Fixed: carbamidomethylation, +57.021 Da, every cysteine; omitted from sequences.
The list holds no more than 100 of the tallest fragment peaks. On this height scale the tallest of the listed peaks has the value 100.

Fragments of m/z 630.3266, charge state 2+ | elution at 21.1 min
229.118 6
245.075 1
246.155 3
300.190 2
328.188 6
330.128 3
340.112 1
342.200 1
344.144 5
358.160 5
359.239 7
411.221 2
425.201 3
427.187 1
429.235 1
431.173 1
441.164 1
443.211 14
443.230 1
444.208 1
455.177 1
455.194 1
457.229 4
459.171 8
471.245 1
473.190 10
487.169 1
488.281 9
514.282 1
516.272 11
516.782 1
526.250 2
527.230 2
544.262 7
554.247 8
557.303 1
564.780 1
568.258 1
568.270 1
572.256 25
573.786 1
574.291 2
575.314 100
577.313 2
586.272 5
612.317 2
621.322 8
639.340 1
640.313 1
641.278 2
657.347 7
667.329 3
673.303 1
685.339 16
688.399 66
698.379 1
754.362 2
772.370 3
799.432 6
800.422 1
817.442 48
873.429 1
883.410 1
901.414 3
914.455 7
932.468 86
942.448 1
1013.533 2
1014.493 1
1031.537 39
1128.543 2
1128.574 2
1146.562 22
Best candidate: LDVDEISEIAR
Match probability: 99%
Modifications: none; Calculated monoisotopic mass: 1258.6405 Da; Mass error: -1.5 ppm; Share of listed intensity explained: 91%; Backbone bonds with an ion: 9 of 10; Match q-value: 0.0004; From protein: Thioredoxin domain-containing protein (DAPK24_021030, A0AAV5R1V7); Precursor neutral mass: 1258.639 Da
Fragment annotation:
* 229.118 = b2
* 245.075 = int(DE)
* 246.155 = y2
* 300.190 = a3
* 328.188 = b3
* 330.128 = int(DVD)
* 344.144 = int(VDE)
* 358.160 = int(DEI)
* 359.239 = y3
* 425.201 = b4-H2O
* 443.211 = b4
* 457.229 = int(VDEI)
* 459.171 = int(DVDE)
* 488.281 = y4
* 516.272 = y9²⁺
* 544.262 = a5
* 554.247 = b5-H2O
* 557.303 = y5-H2O
* 564.780 = y10-H2O²⁺
* 572.256 = b5
* 573.786 = y10²⁺
* 574.291 = y10²⁺ iso1
* 575.314 = y5
* 621.322 = precursor-H2O²⁺
* 657.347 = a6
* 667.329 = b6-H2O
* 685.339 = b6
* 688.399 = y6
* 754.362 = b7-H2O
* 772.370 = b7
* 799.432 = y7-H2O
* 800.422 = y7-NH3
* 817.442 = y7
* 883.410 = b8-H2O
* 901.414 = b8
* 914.455 = y8-H2O
* 932.468 = y8
* 1013.533 = y9-H2O
* 1014.493 = b9
* 1031.537 = y9
* 1128.543 = y10-H2O
* 1146.562 = y10

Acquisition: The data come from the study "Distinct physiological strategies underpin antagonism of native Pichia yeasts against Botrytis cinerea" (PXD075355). The study's record names Pichia kudriavzevii and Pichia kluyveri. The study examines the physiological strategies by which native Pichia yeasts antagonise the grey mould fungus Botrytis cinerea. Proteomes of Pichia kluyveri and Pichia kudriavzevii grown in mono-culture were profiled by label-free proteomics; only one run per species is deposited here. The sample: material: cells from culture; treatment: mono-culture. The digesting enzyme was trypsin. Instrument: timsTOF Pro.